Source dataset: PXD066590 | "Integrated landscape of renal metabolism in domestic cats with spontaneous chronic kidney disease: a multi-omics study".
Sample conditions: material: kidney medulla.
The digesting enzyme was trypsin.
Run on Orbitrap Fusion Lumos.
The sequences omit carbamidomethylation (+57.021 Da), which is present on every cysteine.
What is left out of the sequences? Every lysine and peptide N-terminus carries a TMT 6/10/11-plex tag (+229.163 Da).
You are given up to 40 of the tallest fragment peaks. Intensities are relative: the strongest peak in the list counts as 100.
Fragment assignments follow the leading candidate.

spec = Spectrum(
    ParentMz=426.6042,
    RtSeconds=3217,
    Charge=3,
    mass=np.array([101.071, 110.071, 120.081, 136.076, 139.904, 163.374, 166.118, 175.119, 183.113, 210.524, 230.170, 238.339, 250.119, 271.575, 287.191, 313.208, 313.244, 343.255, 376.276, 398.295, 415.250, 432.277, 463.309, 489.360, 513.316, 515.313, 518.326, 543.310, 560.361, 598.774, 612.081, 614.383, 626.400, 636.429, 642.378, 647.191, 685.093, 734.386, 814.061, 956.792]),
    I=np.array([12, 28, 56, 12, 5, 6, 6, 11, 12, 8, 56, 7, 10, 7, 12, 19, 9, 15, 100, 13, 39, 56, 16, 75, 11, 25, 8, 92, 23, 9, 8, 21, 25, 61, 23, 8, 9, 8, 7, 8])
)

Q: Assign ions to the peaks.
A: 376.276 -> y1 +K, 489.360 -> y2 +L, 636.429 -> y3 +F, 432.277 -> y5 2+ +QV, 287.191 -> b1 +G, 415.250 -> b2 +Q, 543.310 -> b3 +Q, 642.378 -> b4 +V, 515.313 -> a3, 614.383 -> a4, 101.071 -> immonium Q, 120.081 -> immonium F, 230.170 -> cleaved tag

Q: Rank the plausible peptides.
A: GQQVFLK
Reliability: high, 99%
Lower-ranked matches: none close

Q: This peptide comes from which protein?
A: Phosphodiesterase (PDE2A, A0ABI7ZMG5), residues 26 to 32 (shared; other genes: 1).

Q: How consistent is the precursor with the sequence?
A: The theoretical value, m/z 426.6042, yields a relative error of -0.1 ppm.

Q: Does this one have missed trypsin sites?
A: No missed cleavages.

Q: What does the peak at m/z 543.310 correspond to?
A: The peak at m/z 543.310 comes from b3, that is, the first 3 residues (GQQ), charge 1+.